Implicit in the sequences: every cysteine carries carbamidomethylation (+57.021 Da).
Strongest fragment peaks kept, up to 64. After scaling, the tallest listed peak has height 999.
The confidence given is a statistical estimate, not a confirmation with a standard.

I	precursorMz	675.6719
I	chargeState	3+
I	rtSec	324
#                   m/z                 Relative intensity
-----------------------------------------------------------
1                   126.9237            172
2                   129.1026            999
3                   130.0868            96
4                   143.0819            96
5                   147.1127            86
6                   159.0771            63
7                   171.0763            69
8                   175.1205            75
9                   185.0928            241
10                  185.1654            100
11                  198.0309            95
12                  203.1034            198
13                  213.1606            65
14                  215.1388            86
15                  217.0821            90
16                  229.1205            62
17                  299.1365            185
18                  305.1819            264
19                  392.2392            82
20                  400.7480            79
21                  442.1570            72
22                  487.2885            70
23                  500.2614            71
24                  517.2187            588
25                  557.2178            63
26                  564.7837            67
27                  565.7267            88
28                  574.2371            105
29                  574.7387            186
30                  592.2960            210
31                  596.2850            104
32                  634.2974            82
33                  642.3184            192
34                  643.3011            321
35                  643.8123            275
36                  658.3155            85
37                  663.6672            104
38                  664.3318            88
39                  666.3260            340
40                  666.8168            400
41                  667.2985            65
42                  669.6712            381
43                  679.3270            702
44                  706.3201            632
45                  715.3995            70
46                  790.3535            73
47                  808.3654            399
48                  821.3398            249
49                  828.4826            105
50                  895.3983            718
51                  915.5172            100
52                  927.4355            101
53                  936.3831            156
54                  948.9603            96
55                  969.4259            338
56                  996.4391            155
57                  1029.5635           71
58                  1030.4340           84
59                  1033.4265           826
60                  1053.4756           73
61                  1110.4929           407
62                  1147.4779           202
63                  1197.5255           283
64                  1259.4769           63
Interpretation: KTEKVEISGGTSESSAEGTK
Assignment confidence: almost certain, 99%
Formula: C82H141N23O36 | Theoretical neutral mass: 2023.9910 Da | Mass error: +1.4 ppm | Matched intensity: 41% | Bond coverage: 13 of 19 | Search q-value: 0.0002 | Residues whose order the peaks leave open: T2-K4, V5-E6, S15-E17, G18-T19
Marked peaks:
- 147.1127: y1
- 305.1819: y3
- 592.2960: y6
- 679.3270: y7
- 808.3654: y8
- 895.3983: y9
- 996.4391: y10
- 1053.4756: y11
- 1110.4929: y12
- 1197.5255: y13
- 948.9603: y19(2+)
- 487.2885: b4
- 715.3995: b6
- 828.4826: b7
- 915.5172: b8
- 1029.5635: b10
- 129.1026: y1-H2O
- 130.0868: y1-NH3
- 790.3535: y8-H2O
- 669.6712: precursor-H2O(3+)

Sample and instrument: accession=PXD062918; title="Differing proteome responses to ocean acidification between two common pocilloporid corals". The sample under study is from Stylophora pistillata. Proteolysis: trypsin. Fragmentation | HCD.